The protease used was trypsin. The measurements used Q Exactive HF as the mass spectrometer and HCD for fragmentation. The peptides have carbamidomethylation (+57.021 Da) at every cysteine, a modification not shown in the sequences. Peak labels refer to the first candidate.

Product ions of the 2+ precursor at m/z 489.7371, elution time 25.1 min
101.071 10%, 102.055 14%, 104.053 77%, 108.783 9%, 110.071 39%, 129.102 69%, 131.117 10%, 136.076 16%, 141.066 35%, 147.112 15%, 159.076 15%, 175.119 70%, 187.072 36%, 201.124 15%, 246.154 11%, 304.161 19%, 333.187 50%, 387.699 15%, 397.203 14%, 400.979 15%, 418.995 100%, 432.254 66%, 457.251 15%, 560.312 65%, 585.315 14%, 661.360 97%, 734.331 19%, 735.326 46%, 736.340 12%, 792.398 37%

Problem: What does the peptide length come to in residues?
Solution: A total of 9 residues.

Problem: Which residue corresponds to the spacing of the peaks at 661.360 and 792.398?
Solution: Observed difference: 131.038. Matching residue: methionine (M). Residue mass: 131.040.

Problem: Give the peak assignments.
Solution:
  101.07 Imm-Q
  104.05 Imm-M
  159.08 a2
  175.12 y1
  187.07 b2
  246.15 y2
  333.19 y3
  387.70 y7-18^2+
  432.25 y4
  560.31 y5
  661.36 y6
  792.40 y7

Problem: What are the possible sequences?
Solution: ADMTQVSAR
Match confidence: near certain, 99%

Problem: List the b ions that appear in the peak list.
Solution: b2.

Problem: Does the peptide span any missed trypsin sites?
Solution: None.

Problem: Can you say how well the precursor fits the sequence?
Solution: Taking 489.7373 as the calculated m/z, the error equals -0.4 ppm.